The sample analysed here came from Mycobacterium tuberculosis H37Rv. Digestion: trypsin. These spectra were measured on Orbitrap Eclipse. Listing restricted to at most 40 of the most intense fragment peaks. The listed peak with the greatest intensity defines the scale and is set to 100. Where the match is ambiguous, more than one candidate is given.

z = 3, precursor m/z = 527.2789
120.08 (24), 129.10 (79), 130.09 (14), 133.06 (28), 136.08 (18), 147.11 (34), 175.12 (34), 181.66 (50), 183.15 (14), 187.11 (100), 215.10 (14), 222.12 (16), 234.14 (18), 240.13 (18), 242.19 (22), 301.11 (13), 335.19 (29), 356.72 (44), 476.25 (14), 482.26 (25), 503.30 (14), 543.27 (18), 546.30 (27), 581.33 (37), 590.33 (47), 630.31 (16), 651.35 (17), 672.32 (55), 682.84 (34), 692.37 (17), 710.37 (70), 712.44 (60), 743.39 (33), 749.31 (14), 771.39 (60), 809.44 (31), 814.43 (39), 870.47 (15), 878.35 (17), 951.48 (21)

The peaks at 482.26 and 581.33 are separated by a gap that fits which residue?
The gap equals 99.07 and corresponds to valine (V), which has a residue mass of 99.07.

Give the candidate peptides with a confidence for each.
KLEN[+0.9840]GEVVEVFTSK, 0.95

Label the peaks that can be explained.
129.10 y1-H2O
710.37 y6
771.39 b7
672.32 b6
581.33 y5
147.11 y1
743.39 a7
809.44 y7
335.19 y3
482.26 y4
120.08 imm(F)
242.19 b2
234.14 y2
692.37 y6-H2O
130.09 y1-NH3